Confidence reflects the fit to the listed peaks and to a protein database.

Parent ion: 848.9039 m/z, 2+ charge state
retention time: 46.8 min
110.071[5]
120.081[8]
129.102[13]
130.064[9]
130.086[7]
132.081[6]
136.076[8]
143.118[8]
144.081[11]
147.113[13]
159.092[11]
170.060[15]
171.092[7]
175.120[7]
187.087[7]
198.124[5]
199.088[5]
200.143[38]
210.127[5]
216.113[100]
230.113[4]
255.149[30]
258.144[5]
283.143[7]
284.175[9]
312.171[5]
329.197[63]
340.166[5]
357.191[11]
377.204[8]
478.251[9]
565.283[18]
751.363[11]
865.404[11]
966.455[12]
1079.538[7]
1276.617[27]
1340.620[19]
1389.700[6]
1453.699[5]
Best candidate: [Carbamidomethyl]-WLGGM[Oxidation]LTNWSTTEK
Confidence: 0.55
Not ruled out: anything else (confidence 0.45)
Neutral mass: 1695.793 Da
Ion assignments:
147.113: y1 +K
377.204: y3 +TE
478.251: y4 +T
565.283: y5 +S
751.363: y6 +W
865.404: y7 +N
966.455: y8 +T
1079.538: y9 +L
1340.620: y12 +GGM[Oxidation]
1453.699: y13 +L
357.191: b2 +[Carbamidomethyl]-WL
129.102: y1-H2O
130.086: y1-NH3
258.144: y2-H2O
1276.617: y12-CH4SO
1389.700: y13-CH4SO
216.113: a1
329.197: a2
159.092: imm(W)

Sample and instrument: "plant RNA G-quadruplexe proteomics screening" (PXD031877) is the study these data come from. In terms of species, the sample is from Arabidopsis thaliana. Conditions of this sample: material: 7-day-old seedling lysate. The sample was digested using trypsin. Tandem mass spectra were obtained on Q Exactive HF-X.